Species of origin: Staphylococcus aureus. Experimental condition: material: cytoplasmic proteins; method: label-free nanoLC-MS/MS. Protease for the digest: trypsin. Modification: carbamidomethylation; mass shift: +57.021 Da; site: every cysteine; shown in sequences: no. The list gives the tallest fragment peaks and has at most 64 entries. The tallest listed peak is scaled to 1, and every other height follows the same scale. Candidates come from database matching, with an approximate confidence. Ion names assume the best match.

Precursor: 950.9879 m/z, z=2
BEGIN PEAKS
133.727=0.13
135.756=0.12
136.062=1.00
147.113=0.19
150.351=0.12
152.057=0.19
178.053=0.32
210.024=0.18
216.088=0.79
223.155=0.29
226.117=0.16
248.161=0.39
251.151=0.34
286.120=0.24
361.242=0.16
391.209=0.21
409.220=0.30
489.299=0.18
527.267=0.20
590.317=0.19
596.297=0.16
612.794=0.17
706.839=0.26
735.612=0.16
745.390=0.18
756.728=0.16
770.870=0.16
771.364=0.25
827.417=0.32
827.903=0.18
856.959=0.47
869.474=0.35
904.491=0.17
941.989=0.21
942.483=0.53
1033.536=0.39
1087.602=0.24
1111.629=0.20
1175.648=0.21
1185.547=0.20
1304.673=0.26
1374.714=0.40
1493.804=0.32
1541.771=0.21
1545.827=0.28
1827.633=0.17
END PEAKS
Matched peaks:
147.113 → y1
226.117 → internal-GPA
248.161 → y2
286.120 → b3
361.242 → y3
489.299 → y4
527.267 → b6
706.839 → b14++
770.870 → b15++
827.417 → b16++
856.959 → y16++
941.989 → parent-H2O++
942.483 → parent-NH3++
1087.602 → y9
1185.547 → b12
1374.714 → y12
Best match: MGPAGLAESHPHNIQITK
Estimated confidence: 99%
Elemental formula: C82H133N25O25S
Mass error: -0.7 ppm
Intensity explained: 35%
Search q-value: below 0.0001
Source protein: Inosine-5'-monophosphate dehydrogenase (guaB, P65169)
Position in protein: 464-481
Organism: Staphylococcus aureus
Observed mass: 1899.961 Da
Likely co-fragmented peptide: HIGTPGEVLEPGQQVNVK (2+), giving b2 251.151, b4 409.220, b9 904.491, b10 1033.536, y14 1493.804